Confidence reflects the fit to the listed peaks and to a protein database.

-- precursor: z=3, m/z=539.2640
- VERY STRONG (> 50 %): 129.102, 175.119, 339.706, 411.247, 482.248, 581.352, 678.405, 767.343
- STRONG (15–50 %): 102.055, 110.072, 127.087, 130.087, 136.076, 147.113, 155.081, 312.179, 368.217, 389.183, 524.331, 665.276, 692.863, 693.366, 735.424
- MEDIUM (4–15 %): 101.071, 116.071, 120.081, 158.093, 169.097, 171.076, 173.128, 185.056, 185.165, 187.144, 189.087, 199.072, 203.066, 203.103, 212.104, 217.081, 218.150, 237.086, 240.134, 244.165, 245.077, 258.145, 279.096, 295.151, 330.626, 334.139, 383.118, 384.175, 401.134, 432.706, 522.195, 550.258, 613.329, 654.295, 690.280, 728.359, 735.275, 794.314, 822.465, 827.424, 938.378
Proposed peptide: KEEYDESGPGIVHR
Confidence: secure
Calculated monoisotopic mass: 1614.7638 Da
Mass error: +3.9 ppm
Share of listed intensity explained: 54%
Cleavages seen: 10 of 13
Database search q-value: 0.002
Precursor neutral mass: 1614.770 Da
Labelled peaks: y1 (175.119) | y2 (312.179) | y3 (411.247) | y4 (524.331) | y5 (581.352) | y6 (678.405) | y6 2+ (339.706) | y7 (735.424) | y7 2+ (368.217) | y8 (822.465) | b2 (258.145) | b5 (665.276) | b6 (794.314) | b8 (938.378) | y1-NH3 (158.093) | y2-NH3 (295.151) | b2-H2O (240.134) | int(GP-CO) (127.087) | int(GP) (155.081) | int(ES-CO) (189.087) | int(ES-H2O) (199.072) | int(GPG) (212.104) | int(ES) (217.081) | int(DE) (245.077) | int(YD) (279.096) | Imm-E (102.055) | Imm-H (110.072) | Imm-Y (136.076)

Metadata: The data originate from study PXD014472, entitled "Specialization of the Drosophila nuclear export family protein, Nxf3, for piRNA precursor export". Taxon: Drosophila melanogaster. Ovaries from about 100 w1118 flies lysed in RIPA buffer, Nxf3 immunoprecipitated with an antibody on protein A/G magnetic beads, trypsin-digested on beads, analysed on a Q Exactive HF and searched with SequestHT in Proteome Discoverer 2.2. Conditions of this sample: strain: w1118; material: ovary; genotype: wild type (control); time: 3-5 days old; treatment: Nxf3 immunoprecipitation; extract: anti-Nxf3 immunoprecipitate, on-bead trypsin digest. Cleavage enzyme: trypsin. The mass spectrometer used was Q Exactive HF, with HCD as the fragmentation method.